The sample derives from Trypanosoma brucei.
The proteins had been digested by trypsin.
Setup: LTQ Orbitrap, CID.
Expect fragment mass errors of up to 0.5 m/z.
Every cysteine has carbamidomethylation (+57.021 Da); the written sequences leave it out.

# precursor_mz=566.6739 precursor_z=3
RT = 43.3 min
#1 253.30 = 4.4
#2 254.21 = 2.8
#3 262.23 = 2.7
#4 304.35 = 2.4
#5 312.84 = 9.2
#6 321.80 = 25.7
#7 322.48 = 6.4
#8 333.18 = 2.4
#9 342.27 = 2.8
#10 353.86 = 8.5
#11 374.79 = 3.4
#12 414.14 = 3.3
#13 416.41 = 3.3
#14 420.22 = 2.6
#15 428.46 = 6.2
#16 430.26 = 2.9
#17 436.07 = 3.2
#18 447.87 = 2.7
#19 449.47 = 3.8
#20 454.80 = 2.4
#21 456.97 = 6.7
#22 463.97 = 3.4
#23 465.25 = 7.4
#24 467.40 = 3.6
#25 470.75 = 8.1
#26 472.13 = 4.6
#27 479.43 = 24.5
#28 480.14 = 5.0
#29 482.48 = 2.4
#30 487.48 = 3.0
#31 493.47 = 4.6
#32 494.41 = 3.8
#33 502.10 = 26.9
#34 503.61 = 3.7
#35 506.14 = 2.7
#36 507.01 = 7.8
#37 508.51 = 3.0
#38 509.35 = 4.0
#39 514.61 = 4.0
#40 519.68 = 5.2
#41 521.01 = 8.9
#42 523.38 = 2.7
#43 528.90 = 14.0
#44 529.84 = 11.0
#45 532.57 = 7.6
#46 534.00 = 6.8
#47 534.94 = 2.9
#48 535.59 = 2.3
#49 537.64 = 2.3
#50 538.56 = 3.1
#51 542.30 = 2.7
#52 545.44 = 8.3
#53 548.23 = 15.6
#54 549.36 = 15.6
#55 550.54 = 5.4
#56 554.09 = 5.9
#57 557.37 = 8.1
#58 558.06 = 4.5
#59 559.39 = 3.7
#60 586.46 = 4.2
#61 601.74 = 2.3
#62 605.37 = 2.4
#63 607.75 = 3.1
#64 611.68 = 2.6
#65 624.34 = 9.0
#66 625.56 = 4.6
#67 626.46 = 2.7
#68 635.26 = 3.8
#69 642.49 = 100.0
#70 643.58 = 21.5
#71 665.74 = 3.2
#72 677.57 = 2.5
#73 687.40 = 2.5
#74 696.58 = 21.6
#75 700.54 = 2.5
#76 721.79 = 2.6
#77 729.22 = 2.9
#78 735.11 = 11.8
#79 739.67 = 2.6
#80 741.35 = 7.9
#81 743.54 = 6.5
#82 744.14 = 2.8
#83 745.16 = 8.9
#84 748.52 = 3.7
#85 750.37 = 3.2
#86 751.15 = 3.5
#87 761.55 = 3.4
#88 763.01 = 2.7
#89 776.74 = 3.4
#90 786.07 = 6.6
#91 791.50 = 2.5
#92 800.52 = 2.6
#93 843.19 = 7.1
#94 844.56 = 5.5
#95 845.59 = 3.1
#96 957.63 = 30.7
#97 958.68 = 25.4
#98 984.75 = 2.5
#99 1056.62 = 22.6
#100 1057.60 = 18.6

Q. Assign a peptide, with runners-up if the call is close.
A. VLIRVDFNVPVKNGK
Confidence in the match: confident
Other possibilities: -

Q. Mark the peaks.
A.
y6+: 642.49
b8+: 957.63
y9++: 502.10
y6++: 321.80
b8++: 479.43
b9+: 1056.62
b6+: 696.58
y6+ M+1: 643.58
b9+ M+1: 1057.60
b9++: 528.90
y5+: 545.44
y13++: 743.54
y10++: 559.39
b4+: 482.48

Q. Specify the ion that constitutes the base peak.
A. What appears at m/z 642.49 is y6+, namely the last 6 residues (PVKNGK), charge 1+.